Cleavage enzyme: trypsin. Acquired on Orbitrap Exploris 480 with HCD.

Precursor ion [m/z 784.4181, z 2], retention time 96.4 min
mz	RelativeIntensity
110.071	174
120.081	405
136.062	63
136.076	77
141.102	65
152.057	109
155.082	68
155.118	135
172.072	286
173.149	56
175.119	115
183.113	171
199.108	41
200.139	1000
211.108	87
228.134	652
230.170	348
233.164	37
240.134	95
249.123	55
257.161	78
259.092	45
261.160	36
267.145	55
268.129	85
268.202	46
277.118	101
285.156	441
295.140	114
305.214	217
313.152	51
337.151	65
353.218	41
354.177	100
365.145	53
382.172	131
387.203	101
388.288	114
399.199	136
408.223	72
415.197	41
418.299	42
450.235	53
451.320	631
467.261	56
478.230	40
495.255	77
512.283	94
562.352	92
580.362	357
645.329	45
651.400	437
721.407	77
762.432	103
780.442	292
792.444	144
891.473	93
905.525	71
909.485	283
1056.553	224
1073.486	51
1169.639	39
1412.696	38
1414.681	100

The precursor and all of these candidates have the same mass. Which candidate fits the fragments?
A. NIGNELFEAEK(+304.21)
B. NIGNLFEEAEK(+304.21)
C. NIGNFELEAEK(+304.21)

B - NIGNLFEEAEK(+304.21).

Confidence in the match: 99%
Peak annotations: {"Imm-F": 120.081, "int(GN)": 172.072, "a2": 200.139, "b2-NH3": 211.108, "b2": 228.134, "int(LF-CO)": 233.164, "int(FE-CO)": 249.123, "a3": 257.161, "int(EE)": 259.092, "int(LF)": 261.160, "b3-H2O": 267.145, "b3-NH3": 268.129, "int(FE)": 277.118, "b3": 285.156, "intact tag": 305.214, "b4-NH3": 382.172, "b4": 399.199, "y1": 451.320, "b5-NH3": 495.255, "b5": 512.283, "y2-H2O": 562.352, "y2": 580.362, "y3": 651.400, "y4-H2O": 762.432, "y4": 780.442, "y5-H2O": 891.473, "y5": 909.485, "y6": 1056.553, "y7": 1169.639}